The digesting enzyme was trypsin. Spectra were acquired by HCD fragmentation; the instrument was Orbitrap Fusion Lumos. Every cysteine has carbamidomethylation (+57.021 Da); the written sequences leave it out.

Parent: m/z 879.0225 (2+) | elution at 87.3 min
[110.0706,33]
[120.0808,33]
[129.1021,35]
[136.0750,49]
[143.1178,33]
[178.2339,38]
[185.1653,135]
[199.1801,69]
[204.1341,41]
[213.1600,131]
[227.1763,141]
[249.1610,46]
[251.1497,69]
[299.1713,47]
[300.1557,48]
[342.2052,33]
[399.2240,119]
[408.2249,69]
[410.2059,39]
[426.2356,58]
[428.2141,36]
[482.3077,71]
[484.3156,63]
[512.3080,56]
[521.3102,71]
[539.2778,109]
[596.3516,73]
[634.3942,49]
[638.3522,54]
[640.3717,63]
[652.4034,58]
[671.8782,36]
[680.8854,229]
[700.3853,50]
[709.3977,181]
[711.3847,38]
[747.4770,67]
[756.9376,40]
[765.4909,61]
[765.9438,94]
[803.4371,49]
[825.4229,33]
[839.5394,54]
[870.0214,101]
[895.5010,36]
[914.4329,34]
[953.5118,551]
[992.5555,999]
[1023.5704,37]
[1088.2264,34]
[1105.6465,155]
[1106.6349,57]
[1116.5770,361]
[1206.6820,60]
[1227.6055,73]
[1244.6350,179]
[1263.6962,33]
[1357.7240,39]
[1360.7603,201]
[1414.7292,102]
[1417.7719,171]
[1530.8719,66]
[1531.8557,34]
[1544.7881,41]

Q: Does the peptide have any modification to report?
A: The answer is no.

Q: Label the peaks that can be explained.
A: 482.3077 -> y4, 596.3516 -> y5 +N, 711.3847 -> y6 +D, 895.5010 -> y8 +AL, 992.5555 -> y9 +P, 1105.6465 -> y10 +L, 1206.6820 -> y11 +T, 1263.6962 -> y12 +G, 1360.7603 -> y13 +P, 680.8854 -> y13^2, 1417.7719 -> y14 +G, 709.3977 -> y14^2, 1530.8719 -> y15 +L, 765.9438 -> y15^2, 227.1763 -> b2 +IL, 652.4034 -> b7, 765.4909 -> b8 +L, 671.8782 -> y13-18^2, 700.3853 -> y14-18^2, 756.9376 -> y15-18^2, 634.3942 -> b7-18, 747.4770 -> b8-18, 199.1801 -> a2, 870.0214 -> precursor-18^2, 300.1557 -> int ALD

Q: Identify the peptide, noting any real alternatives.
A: ILLGPGTLPALDNPPIR
Confidence in the match: near certain, 99%
Likely interfering peptide: VLEGLQYPFAVTSFGK, 2+, precursor 878.47. Ions: 204.1341 -> y2, 213.1600 -> b2, 342.2052 -> b3, 399.2240 -> b4, 512.3080 -> b5, 638.3522 -> y6, 640.3717 -> b6, 803.4371 -> b7, 953.5118 -> y9, 1116.5770 -> y10, 1244.6350 -> y11, 1357.7240 -> y12